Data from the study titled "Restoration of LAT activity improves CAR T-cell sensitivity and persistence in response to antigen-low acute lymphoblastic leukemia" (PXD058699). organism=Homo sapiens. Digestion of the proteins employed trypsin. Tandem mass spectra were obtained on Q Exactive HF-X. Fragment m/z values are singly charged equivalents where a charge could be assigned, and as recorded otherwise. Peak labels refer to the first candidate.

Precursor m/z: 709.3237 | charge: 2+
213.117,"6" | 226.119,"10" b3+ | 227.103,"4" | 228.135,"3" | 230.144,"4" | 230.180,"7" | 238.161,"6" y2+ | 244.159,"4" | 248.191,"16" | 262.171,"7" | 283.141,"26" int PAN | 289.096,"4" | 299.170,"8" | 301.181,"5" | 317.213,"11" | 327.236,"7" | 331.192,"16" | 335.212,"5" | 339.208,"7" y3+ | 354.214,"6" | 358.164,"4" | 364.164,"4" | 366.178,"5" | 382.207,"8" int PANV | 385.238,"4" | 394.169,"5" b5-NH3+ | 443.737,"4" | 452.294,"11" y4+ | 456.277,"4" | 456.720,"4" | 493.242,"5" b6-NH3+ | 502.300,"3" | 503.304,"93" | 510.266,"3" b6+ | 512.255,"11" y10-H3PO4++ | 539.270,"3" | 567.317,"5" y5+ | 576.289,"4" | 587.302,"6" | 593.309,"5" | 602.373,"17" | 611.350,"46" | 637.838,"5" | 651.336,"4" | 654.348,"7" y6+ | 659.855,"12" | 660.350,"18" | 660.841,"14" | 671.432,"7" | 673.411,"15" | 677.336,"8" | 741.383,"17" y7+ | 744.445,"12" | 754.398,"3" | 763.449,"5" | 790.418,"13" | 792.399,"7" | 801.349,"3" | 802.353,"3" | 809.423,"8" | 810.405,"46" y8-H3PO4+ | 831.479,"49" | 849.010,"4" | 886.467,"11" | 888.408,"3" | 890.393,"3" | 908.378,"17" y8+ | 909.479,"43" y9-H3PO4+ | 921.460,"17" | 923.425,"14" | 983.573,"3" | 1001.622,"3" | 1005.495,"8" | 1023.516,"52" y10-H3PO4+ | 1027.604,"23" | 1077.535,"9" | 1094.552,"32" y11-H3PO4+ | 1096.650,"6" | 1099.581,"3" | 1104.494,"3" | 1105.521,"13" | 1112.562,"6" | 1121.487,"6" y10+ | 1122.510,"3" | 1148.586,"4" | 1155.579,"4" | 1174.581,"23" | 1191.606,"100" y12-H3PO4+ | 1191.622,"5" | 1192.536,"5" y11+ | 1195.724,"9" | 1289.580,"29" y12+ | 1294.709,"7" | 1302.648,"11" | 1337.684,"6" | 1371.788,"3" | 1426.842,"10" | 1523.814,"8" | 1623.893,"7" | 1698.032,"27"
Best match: GAPANVS(ph)SSDLTGR(+6)
Assignment confidence: 99%
PTMs: phosphorylation on S7 and a heavy SILAC label on R14
Chemical formula: C47[13C]6H91N18O25P
Bond coverage: 10 of 13
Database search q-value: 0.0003
From protein: Casein kinase I isoform epsilon (CSNK1E, P49674)
Measured neutral mass: 1416.633 Da